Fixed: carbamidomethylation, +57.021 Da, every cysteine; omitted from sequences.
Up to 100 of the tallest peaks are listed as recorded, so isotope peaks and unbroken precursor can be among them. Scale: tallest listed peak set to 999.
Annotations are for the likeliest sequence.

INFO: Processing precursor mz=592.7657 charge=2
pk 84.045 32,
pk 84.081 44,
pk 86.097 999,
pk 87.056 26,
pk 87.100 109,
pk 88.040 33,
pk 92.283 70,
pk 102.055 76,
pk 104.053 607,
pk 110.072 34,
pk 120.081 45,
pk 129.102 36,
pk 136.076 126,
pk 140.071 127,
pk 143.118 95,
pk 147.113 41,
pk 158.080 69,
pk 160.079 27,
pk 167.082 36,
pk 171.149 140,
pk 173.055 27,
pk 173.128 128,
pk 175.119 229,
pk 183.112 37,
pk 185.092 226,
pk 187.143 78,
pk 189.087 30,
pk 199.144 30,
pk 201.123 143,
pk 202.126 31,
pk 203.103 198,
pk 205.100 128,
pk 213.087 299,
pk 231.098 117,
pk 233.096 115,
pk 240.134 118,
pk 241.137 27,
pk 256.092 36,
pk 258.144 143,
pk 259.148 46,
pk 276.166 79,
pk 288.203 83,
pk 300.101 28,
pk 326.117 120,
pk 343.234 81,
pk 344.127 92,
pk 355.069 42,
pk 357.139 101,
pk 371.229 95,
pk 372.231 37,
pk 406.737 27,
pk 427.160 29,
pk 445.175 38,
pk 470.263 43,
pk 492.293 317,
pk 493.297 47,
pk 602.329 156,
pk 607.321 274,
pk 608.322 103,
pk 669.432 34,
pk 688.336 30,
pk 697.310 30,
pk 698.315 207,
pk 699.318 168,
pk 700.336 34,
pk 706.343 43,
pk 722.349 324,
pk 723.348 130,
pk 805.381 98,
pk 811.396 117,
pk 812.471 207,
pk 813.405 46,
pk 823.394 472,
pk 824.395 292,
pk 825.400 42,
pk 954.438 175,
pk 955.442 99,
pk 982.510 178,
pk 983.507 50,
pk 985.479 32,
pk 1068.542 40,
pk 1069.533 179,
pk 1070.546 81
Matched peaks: y1 +R = 175.12, y2 +L = 288.20, y4 +GF = 492.29, y5 +D = 607.32, y6 +D = 722.35, y7 +T = 823.39, y8 +M = 954.44, b2 +ET = 231.10, y7-H2O = 805.38, b2-H2O = 213.09, b3-H2O = 344.13, b4-H2O = 445.18, a1 = 102.06, a2 = 203.10, internal DG = 173.06, internal TM-CO = 205.10, internal TM = 233.10, E-H2O immonium = 84.05, L/I immonium = 86.10, D immonium = 88.04, M immonium = 104.05, F immonium = 120.08, L/I immonium M+1 = 87.10, y4 M+1 = 493.30, y5 M+1 = 608.32, y6 M+1 = 723.35, y7 M+1 = 824.40, y7 M+2 = 825.40, y8 M+1 = 955.44
Assignment: ETMTDDGFLR (prob. 0.99)
Modified residues: none; Intensity explained: 57%; Measured neutral mass: 1183.517 Da

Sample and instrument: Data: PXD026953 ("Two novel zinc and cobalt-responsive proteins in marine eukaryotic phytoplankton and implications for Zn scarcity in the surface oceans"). The sample: organism: Thalassiosira pseudonana; strain: CCMP1335; material: whole cells; treatment: zinc added (no cobalt); time: log phase; medium: EDTA-buffered trace metal seawater medium. Proteins were subjected to digestion with trypsin. MS used: Q Exactive.